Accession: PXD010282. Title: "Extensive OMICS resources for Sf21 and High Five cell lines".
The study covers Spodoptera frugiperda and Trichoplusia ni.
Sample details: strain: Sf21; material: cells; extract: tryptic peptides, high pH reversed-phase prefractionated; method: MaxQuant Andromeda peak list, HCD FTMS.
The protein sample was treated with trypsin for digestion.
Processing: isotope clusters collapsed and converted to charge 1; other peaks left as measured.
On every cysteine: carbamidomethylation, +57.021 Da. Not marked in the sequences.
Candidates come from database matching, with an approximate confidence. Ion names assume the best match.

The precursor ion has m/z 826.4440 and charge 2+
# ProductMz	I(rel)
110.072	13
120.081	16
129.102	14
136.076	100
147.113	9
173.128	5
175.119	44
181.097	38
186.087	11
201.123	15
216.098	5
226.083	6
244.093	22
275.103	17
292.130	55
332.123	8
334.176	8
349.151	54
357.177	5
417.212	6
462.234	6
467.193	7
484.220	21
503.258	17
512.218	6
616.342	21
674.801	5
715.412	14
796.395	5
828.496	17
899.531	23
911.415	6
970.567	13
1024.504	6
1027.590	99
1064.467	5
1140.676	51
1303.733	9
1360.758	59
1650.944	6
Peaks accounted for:
175.119	y1
503.258	y5
616.342	y6
715.412	y7
828.496	y8
899.531	y9
970.567	y10
1027.590	y11
1140.676	y12
1303.733	y13
1360.758	y14
292.130	b2
349.151	b3
512.218	b4
275.103	b2-NH3
332.123	b3-NH3
484.220	a4
186.087	int(QG)
334.176	int(GYI)
462.234	int(QGYI)
136.076	immonium Y
Best match: YQGYIGAALVLGGVDR
Match confidence: 99%
Modifications: none | Theoretical neutral mass: 1650.8730 Da | Share of listed intensity explained: 77% | Bonds covered: 11 of 15 | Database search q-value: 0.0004